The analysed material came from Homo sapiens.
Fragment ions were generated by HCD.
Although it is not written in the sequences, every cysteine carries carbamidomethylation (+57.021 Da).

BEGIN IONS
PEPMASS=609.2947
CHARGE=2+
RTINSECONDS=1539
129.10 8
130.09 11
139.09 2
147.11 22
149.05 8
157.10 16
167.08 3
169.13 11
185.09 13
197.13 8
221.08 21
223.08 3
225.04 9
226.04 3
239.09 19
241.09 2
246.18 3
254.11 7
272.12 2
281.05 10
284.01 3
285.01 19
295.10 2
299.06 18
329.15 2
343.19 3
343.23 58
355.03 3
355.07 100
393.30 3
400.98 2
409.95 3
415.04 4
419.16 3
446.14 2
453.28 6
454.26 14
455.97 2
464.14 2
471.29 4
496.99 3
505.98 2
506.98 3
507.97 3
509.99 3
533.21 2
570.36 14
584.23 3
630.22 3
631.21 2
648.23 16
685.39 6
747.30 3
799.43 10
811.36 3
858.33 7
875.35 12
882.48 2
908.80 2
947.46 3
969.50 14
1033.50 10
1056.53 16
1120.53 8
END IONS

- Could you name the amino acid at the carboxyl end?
  K (lysine).

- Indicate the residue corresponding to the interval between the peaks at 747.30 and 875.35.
  For a gap of 128.05, the match is glutamine (Q), with residue mass 128.06.

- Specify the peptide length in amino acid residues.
  The peptide has 11 residues.

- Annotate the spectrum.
  147.11 y1, 246.18 y2, 343.23 y3, 471.29 y4, 570.36 y5, 685.39 y6, 343.19 y6^2, 799.43 y7, 1033.50 y9, 1120.53 y10, 185.09 b2, 272.12 b3, 419.16 b4, 533.21 b5, 648.23 b6, 747.30 b7, 875.35 b8, 129.10 y1-18, 130.09 y1-17, 453.28 y4-18, 454.26 y4-17, 969.50 y9-64, 1056.53 y10-64, 167.08 b2-18, 254.11 b3-18, 584.23 b6-64, 630.22 b6-18, 631.21 b6-17, 811.36 b8-64, 858.33 b8-17, 157.10 a2, 169.13 int. PV-28, 197.13 int. PV, 329.15 int. NDV, 464.14 int. SM(ox)ND

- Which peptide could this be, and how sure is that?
  #1 PSSM(ox)NDVQPVK - 99%

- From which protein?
  Uncharacterized protein C12orf50 (C12orf50, Q8NA57), residues 270 to 280.